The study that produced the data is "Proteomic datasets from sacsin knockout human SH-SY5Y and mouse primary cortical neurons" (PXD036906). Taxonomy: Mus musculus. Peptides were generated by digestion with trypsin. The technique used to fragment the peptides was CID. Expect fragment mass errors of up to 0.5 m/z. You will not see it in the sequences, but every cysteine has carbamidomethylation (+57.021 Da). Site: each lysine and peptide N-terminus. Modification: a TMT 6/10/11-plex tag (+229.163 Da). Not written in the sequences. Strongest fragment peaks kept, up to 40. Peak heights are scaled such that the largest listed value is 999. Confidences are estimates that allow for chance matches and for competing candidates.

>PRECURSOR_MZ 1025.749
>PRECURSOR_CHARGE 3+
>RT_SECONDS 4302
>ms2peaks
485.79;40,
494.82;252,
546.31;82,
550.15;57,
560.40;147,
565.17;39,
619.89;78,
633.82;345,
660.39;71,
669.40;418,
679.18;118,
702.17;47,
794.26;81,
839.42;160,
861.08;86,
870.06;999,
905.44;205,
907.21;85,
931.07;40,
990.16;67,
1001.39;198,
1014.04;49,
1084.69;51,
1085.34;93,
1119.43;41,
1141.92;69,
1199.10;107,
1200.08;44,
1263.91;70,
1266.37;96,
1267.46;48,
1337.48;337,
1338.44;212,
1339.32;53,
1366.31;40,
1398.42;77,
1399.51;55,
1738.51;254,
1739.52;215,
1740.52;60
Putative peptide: DGYHDNGMFAPGGESCEDIDECGTGR
Confidence: 0.99
Modified residues: only the fixed ones | Matched intensity: 81% | Bond coverage: 11 of 25 | Protein match: Protein kinase C-binding protein NELL2 (Nell2, Q61220) | Position in protein: 588-613 | Species: Mus musculus
Peaks accounted for: 494.82 (b7^2); 550.15 (y5); 560.40 (b8^2); 565.17 (b3); 633.82 (b9^2); 669.40 (b10^2); 679.18 (y6); 702.17 (b4); 794.26 (y7); 839.42 (b14^2); 861.08 (y16-H2O^2 or y16-NH3^2); 870.06 (y16^2); 905.44 (y17^2); 907.21 (y8); 1085.34 (b18^2); 1119.43 (b8); 1141.92 (b19^2); 1199.10 (b20^2); 1263.91 (b21^2); 1266.37 (b9); 1267.46 (b9+i); 1337.48 (b10 or y24^2); 1398.42 (y12); 1399.51 (y12+i); 1738.51 (y16); 1739.52 (y16+i)